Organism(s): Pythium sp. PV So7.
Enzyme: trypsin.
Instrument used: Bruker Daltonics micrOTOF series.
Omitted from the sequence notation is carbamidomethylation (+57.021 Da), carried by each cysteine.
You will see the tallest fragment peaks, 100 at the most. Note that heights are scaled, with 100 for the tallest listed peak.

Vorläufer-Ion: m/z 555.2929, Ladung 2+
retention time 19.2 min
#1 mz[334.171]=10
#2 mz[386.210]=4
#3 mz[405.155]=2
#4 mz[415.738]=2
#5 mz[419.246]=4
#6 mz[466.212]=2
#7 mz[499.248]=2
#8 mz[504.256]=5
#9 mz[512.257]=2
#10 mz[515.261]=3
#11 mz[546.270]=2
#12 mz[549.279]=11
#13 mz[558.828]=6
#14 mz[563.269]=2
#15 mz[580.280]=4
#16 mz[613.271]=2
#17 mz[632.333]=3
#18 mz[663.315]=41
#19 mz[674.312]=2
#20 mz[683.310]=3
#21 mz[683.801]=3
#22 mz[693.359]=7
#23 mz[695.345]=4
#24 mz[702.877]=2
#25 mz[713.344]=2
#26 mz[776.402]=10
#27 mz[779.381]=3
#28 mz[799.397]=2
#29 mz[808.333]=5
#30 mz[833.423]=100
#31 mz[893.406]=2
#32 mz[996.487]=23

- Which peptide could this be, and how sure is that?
  LYGINYNPR
Probability correct: 99%

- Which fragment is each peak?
  m/z 833.423: y7
m/z 663.315: y5
m/z 996.487: y8
m/z 549.279: y4
m/z 776.402: y6
m/z 334.171: b3
m/z 386.210: y3

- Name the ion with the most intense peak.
  The ion y7 accounts for m/z 833.423: the last 7 residues (GINYNPR), charge 1+.

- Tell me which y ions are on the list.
  y3, y4, y5, y6, y7 and y8.

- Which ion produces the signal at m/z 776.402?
  The peak at m/z 776.402 is y6: the last 6 residues (INYNPR), charge 1+.